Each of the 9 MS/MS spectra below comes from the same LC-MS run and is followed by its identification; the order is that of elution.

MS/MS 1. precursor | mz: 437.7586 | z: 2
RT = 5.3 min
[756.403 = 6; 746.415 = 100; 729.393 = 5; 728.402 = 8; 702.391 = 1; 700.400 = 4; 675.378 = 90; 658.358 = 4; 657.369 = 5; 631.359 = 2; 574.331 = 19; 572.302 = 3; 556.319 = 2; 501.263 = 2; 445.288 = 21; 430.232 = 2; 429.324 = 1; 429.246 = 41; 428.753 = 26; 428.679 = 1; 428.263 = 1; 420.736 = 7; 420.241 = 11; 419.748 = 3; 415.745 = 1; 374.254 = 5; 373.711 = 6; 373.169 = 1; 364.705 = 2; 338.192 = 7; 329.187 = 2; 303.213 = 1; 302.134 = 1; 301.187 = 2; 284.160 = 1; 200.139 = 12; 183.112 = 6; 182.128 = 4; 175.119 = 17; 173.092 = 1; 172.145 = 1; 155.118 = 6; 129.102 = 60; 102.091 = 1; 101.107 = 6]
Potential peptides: {"KATEAAKR": "high"}
Theoretical neutral mass: 873.5032 Da
Protein: Small ribosomal subunit protein uS5 (rpsE, B2UQM7)
Assigned peaks: 101.11 (a1), 172.15 (a2), 173.09 (AT internal), 175.12 (y1), 182.13 (b2-H2O), 183.11 (b2-NH3), 200.14 (b2), 284.16 (b3-NH3), 301.19 (b3), 302.13 (ATE internal), 303.21 (y2), 329.19 (y6-H2O^2), 338.19 (y6^2), 364.71 (y7-H2O^2), 373.17 (ATEA internal), 373.71 (y7^2), 374.25 (y3), 428.26 (y4-NH3), 428.75 (prec-H2O^2), 429.25 (prec-NH3^2), 430.23 (b4), 445.29 (y4), 501.26 (b5), 556.32 (y5-H2O), 572.30 (b6), 574.33 (y5), 657.37 (y6-H2O), 658.36 (y6-NH3), 675.38 (y6), 700.40 (b7), 728.40 (y7-H2O), 729.39 (y7-NH3), 746.42 (y7)

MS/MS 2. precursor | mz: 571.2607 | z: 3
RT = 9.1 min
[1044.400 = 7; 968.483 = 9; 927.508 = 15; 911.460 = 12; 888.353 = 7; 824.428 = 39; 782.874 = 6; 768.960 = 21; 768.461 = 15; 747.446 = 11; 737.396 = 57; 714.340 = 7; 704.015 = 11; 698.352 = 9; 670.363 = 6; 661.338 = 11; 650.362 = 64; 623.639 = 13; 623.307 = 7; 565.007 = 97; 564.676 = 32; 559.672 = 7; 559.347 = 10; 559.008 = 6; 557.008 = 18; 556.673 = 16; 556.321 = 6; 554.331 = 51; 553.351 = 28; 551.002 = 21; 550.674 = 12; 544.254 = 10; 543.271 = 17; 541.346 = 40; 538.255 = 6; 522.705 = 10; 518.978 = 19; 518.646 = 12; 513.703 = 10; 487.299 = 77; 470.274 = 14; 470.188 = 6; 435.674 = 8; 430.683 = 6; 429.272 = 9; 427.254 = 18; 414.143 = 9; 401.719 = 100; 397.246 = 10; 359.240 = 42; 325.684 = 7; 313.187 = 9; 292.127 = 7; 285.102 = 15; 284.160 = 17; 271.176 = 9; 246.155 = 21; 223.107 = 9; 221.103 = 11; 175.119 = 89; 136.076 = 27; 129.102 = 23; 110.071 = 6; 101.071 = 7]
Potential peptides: {"M[+15.9949]HEKDSGSSSYQIAR": "high"}
Theoretical neutral mass: 1710.7631 Da
Protein: Small ribosomal subunit protein uS15 (rpsO, B2UNB0)
Assigned peaks: 101.07 (Imm-Q), 110.07 (Imm-H), 136.08 (Imm-Y), 175.12 (y1), 221.10 (b2-CH4SO), 246.16 (y2), 285.10 (b2), 292.13 (YQ internal), 313.19 (QIA internal), 325.68 (y5^2), 359.24 (y3), 414.14 (b3), 435.67 (b8-H2O^2), 470.27 (y4-NH3), 487.30 (y4), 522.71 (b10-H2O^2), 650.36 (y5), 714.34 (y13^2), 737.40 (y6), 782.87 (y14^2), 824.43 (y7), 888.35 (b8), 911.46 (y8), 968.48 (y9), 1044.40 (b10-H2O)

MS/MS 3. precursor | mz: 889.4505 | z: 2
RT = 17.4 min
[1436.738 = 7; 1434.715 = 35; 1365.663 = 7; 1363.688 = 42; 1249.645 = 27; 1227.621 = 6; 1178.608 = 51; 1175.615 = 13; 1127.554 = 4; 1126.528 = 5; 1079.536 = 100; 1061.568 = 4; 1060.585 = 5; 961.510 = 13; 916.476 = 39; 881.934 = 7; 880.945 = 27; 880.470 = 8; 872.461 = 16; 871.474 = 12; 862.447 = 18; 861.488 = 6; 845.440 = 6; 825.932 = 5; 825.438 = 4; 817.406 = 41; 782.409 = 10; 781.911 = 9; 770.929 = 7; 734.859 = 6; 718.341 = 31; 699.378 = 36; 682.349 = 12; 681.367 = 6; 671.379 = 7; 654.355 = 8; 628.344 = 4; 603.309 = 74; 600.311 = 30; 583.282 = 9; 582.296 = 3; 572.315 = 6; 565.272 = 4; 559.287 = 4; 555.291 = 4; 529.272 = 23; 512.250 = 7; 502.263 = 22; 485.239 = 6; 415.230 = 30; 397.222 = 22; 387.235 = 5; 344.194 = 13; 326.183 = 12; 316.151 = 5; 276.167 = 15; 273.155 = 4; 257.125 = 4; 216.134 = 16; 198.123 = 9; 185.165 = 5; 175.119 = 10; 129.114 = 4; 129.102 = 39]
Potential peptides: {"AGSKANAVYVVDTPETR": "fairly high"}
Theoretical neutral mass: 1776.9006 Da
Protein: Vitamin B12-dependent ribonucleotide reductase (Amuc_1970, B2UNR7)
Assigned peaks: 129.11 (Imm-R), 175.12 (y1), 198.12 (SK-H2O internal), 216.13 (SK internal), 257.13 (ANA internal), 273.16 (GSK internal), 276.17 (y2), 316.15 (VDT internal), 326.18 (b4-H2O), 344.19 (b4), 387.24 (a5), 397.22 (b5-H2O), 415.23 (b5), 485.24 (y4-NH3), 502.26 (y4), 512.25 (b6-NH3), 529.27 (b6), 572.32 (a7), 582.30 (b7-H2O), 583.28 (b7-NH3), 600.31 (b7), 603.31 (y5), 681.37 (b8-H2O), 682.35 (y12^2), 699.38 (b8), 718.34 (y6), 781.91 (y14^2), 782.41 (y14^2 isotope), 817.41 (y7), 825.44 (y15^2), 825.93 (y15^2 isotope), 862.45 (b9), 880.95 (prec-NH3^2), 916.48 (y8), 961.51 (b10), 1060.59 (b11), 1079.54 (y9), 1175.62 (b12), 1178.61 (y10), 1249.65 (y11), 1363.69 (y12), 1434.72 (y13)

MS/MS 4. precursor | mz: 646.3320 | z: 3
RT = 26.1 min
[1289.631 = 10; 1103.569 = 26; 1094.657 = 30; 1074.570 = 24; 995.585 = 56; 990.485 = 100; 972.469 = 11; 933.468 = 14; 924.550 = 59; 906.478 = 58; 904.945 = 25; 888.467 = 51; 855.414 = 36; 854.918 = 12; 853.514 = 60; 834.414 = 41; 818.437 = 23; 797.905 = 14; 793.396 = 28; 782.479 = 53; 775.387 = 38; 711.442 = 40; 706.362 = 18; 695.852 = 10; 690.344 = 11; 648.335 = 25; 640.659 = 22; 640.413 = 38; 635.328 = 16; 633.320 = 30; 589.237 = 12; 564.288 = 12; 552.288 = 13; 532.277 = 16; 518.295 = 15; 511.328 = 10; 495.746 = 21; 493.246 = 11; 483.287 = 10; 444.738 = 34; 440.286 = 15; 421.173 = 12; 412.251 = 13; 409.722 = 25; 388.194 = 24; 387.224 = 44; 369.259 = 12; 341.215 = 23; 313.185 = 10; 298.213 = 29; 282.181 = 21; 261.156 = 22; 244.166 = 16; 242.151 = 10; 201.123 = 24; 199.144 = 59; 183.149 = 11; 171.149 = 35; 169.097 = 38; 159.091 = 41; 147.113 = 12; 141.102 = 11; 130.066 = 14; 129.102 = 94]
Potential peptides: {"KVDGFTWIGDGKDGTVGGK": "high"}
Theoretical neutral mass: 1935.9690 Da
Protein: DNA-directed RNA polymerase subunit beta (rpoB, B2UQY2)
Assigned peaks: 129.10 (y1-H2O), 147.11 (y1), 159.09 (Imm-W), 261.16 (y3), 409.72 (y9^2), 421.17 (DGFT internal), 495.75 (y11^2), 518.30 (y6), 552.29 (y12^2), 633.32 (y7), 640.66 (prec-NH3^3), 648.34 (b6), 695.85 (y14^2), 818.44 (y9), 834.41 (b7), 855.41 (y17^2), 904.95 (y18^2), 933.47 (y10), 972.47 (y11-H2O), 990.49 (y11), 1103.57 (y12)
Likely interfering peptide: VVVAAAAAPVSLPK/2 at m/z 646.90, with 199.14 (b2), 244.17 (y2), 298.21 (b3), 440.29 (b5), 511.33 (b6), 711.44 (y7), 782.48 (y8), 853.51 (y9), 924.55 (y10), 995.59 (y11), 1094.66 (y12)

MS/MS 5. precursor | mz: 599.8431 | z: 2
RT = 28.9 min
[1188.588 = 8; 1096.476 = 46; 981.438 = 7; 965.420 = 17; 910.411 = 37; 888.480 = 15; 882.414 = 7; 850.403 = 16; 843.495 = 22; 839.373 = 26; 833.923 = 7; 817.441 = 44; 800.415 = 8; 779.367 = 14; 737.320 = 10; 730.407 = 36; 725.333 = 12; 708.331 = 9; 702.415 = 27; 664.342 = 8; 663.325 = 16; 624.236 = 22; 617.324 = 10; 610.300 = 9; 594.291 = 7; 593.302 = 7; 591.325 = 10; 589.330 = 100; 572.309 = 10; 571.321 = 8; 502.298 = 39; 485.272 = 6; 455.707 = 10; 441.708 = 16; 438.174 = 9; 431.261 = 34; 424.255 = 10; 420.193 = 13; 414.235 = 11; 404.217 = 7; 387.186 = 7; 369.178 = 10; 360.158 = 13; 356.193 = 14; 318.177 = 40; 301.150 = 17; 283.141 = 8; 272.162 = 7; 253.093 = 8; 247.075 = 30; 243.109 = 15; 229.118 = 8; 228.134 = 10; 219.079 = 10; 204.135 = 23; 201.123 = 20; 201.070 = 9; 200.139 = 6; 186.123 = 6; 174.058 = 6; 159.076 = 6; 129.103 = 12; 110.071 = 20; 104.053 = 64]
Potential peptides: {"GANLILNVAADK": "fairly high"}
Theoretical neutral mass: 1197.6717 Da
Protein: alpha-L-fucosidase (Amuc_0392, B2UNB9)
Assigned peaks: 129.10 (y1-H2O), 243.11 (b3), 356.19 (b4), 387.19 (y4-NH3), 404.22 (y4), 485.27 (y5-H2O), 591.33 (prec-NH3^2), 617.32 (y6), 730.41 (y7), 843.50 (y8)
Likely interfering peptide: MDIIHDNAADLSALNGK/3 at m/z 599.97, with 204.14 (y2), 247.08 (b2), 318.18 (y3), 360.16 (b3), 431.26 (y4), 502.30 (y5), 589.33 (y6), 610.30 (b5), 702.42 (y7), 725.33 (b6), 817.44 (y8), 839.37 (b7), 888.48 (y9), 910.41 (b8), 1096.48 (b10), 1188.59 (y12)

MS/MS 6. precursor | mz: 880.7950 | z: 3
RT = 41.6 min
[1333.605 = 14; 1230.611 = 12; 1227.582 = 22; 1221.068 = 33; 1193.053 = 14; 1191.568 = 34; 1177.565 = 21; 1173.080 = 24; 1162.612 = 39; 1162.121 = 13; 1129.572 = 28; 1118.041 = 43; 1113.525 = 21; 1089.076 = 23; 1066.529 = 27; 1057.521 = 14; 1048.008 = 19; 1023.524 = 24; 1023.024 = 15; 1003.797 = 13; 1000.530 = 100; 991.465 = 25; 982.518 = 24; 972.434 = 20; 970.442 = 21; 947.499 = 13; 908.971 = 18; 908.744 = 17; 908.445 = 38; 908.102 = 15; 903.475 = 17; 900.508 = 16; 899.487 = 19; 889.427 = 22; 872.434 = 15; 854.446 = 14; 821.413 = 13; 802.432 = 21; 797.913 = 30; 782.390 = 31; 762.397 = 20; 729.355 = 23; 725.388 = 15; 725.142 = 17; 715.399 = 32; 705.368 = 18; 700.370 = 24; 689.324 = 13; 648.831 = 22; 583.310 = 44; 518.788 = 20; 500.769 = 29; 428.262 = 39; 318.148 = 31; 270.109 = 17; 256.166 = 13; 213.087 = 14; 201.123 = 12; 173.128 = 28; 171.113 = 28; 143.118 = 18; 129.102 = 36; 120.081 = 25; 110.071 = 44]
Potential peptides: {"VAM[+15.9949]FDVAGVHIELLEPTSPESAIAK": "fairly high"}
Theoretical neutral mass: 2639.3517 Da
Protein: Methylmalonyl-CoA epimerase (Amuc_0200, B2UM95)
Assigned peaks: 110.07 (Imm-H), 120.08 (Imm-F), 129.10 (y1-H2O), 143.12 (a2), 171.11 (b2), 201.12 (y2-NH3), 256.17 (AIA internal), 318.15 (b3), 500.77 (y10^2), 715.40 (y7), 802.43 (y8), 903.48 (y9), 982.52 (y10-H2O), 1000.53 (y10), 1129.57 (y11), 1162.12 (y22^2)

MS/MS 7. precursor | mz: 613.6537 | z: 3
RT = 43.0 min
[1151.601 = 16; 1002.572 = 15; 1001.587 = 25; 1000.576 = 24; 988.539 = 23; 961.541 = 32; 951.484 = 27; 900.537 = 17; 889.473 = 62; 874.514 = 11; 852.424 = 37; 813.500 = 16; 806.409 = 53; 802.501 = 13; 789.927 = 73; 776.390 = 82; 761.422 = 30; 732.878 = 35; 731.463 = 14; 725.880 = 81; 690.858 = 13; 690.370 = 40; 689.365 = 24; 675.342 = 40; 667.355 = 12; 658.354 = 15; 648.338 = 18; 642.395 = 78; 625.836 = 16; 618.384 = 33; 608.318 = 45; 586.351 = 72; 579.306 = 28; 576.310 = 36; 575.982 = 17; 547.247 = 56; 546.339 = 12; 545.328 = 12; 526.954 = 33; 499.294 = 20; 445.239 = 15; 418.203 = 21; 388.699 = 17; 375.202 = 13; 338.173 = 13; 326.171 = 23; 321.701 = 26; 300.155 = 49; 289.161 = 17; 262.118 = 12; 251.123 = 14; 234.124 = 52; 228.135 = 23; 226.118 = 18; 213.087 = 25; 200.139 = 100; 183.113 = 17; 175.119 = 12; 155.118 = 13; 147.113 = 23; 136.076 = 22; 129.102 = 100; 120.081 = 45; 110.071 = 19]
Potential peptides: {"NLFMEDKSIIQEMIK": "high"}
Theoretical neutral mass: 1837.9318 Da
Protein: GreA/GreB family elongation factor (Amuc_0531, B2UNZ9)
Assigned peaks: 120.08 (Imm-F), 129.10 (y1-H2O), 147.11 (y1), 200.14 (a2), 228.14 (b2), 375.20 (b3), 648.34 (y5), 658.35 (y11-H2O^2), 667.36 (y11^2), 732.88 (y12^2), 761.42 (y6), 806.41 (y13^2), 874.51 (y7), 961.54 (y8)
Likely interfering peptide: NFKAEVYVLTKEEGGR/3 at m/z 613.99, with 175.12 (y1), 262.12 (b2), 289.16 (y3), 418.20 (y4), 547.25 (y5), 675.34 (y6), 689.37 (b6), 776.39 (y7), 852.42 (b7), 889.47 (y8), 988.54 (y9), 1151.60 (y10)

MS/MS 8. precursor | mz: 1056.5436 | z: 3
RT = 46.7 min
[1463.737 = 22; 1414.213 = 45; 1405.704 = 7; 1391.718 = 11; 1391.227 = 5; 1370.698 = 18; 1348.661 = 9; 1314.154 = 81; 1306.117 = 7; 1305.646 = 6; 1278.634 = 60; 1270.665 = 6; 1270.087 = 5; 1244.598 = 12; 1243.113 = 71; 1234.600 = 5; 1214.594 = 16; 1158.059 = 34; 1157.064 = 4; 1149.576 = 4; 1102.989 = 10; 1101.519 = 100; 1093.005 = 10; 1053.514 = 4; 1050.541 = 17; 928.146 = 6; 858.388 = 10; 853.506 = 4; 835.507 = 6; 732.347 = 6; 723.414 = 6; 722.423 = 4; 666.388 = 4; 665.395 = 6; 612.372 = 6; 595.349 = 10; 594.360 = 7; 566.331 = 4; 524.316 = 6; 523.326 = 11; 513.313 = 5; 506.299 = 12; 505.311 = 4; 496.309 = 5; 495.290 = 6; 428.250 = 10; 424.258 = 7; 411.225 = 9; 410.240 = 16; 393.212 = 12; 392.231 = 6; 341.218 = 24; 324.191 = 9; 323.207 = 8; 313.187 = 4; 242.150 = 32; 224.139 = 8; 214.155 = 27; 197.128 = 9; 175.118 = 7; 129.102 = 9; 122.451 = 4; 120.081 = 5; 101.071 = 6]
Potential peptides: {"QLVSIAAGLIPFLEHDDANRALMGSNMQR": "fairly high"}
Theoretical neutral mass: 3166.6016 Da
Protein: DNA-directed RNA polymerase subunit beta (rpoB, B2UQY2)
Assigned peaks: 101.07 (a1), 120.08 (Imm-F), 175.12 (y1), 214.16 (a2), 224.14 (b2-H2O), 242.15 (b2), 313.19 (IAAG internal), 323.21 (b3-H2O), 324.19 (b3-NH3), 341.22 (b3), 410.24 (b4-H2O), 411.23 (b4-NH3), 428.25 (b4), 523.33 (b5-H2O), 524.32 (b5-NH3), 594.36 (b6-H2O), 595.35 (b6-NH3), 612.37 (b6), 665.40 (b7-H2O), 666.39 (b7-NH3), 722.42 (b8-H2O), 723.41 (b8-NH3), 732.35 (y13^2), 835.51 (b9-H2O), 853.51 (b9), 858.39 (y15^2), 1050.54 (prec-H2O^3), 1093.01 (y19-NH3^2), 1101.52 (y19^2), 1158.06 (y20^2), 1214.59 (y21^2), 1234.60 (y22-NH3^2), 1243.11 (y22^2), 1278.63 (y23^2), 1305.65 (y24-NH3^2), 1314.15 (y24^2), 1348.66 (y12), 1370.70 (y25^2), 1405.70 (y26-NH3^2), 1414.21 (y26^2), 1463.74 (y27^2)

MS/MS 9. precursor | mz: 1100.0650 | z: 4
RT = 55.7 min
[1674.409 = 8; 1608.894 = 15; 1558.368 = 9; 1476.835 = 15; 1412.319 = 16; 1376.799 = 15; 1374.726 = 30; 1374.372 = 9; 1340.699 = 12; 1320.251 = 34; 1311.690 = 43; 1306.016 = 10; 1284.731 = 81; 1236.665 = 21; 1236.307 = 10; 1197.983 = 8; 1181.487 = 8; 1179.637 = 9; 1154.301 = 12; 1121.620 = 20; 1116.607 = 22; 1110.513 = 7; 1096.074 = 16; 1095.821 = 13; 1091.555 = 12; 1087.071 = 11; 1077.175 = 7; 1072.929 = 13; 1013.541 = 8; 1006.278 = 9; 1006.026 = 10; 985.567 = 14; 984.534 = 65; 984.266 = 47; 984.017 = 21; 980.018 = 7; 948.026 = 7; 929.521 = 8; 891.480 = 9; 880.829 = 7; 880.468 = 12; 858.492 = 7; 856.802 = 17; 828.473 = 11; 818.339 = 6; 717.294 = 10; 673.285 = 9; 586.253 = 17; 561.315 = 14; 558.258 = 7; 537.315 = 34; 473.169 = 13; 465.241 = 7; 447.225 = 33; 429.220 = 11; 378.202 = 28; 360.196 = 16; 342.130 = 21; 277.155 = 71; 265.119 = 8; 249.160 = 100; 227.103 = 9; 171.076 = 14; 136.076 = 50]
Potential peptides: {"LYTSPEDMLMTYEALAPLGKFMLAATFGNVHGVYKPGHVK": "fairly high"}
Theoretical neutral mass: 4396.2098 Da
Protein: Fructose-bisphosphate aldolase (Amuc_0721, B2UQ23)
Assigned peaks: 136.08 (Imm-Y), 227.10 (PE internal), 249.16 (a2), 265.12 (YT internal), 277.16 (b2), 342.13 (PED internal), 360.20 (b3-H2O), 378.20 (b3), 447.23 (b4-H2O), 465.24 (b4), 473.17 (PEDM internal), 537.32 (y5), 561.32 (y10^2), 586.25 (PEDML internal), 717.29 (PEDMLM internal), 828.47 (y7), 856.80 (y24^3), 880.47 (y25^3), 891.48 (y17^2), 948.03 (y18^2), 1013.54 (y19^2), 1087.07 (y20^2), 1095.82 (prec-NH3^4), 1096.07 (prec-NH3^4 isotope), 1116.61 (y31^3), 1121.62 (y10), 1154.30 (y32^3), 1179.64 (y22^2), 1197.98 (y33^3), 1236.31 (y34^3), 1311.69 (y36^3), 1340.70 (y37^3), 1374.37 (y38^3), 1374.73 (y13-NH3), 1674.41 (y31^2)

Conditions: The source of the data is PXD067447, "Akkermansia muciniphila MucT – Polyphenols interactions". The sample is from Akkermansia muciniphila ATCC BAA-835. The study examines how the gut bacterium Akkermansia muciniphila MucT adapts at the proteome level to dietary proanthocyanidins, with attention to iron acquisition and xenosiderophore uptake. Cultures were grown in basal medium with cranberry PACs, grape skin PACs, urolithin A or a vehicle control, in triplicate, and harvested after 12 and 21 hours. The sample: strain: MucT (ATCC BAA-835); material: cells; medium: basal medium; treatment: vehicle control; time: 21 h. The digest was prepared with trypsin. The spectra come from Orbitrap Exploris 480, and fragmentation was by HCD.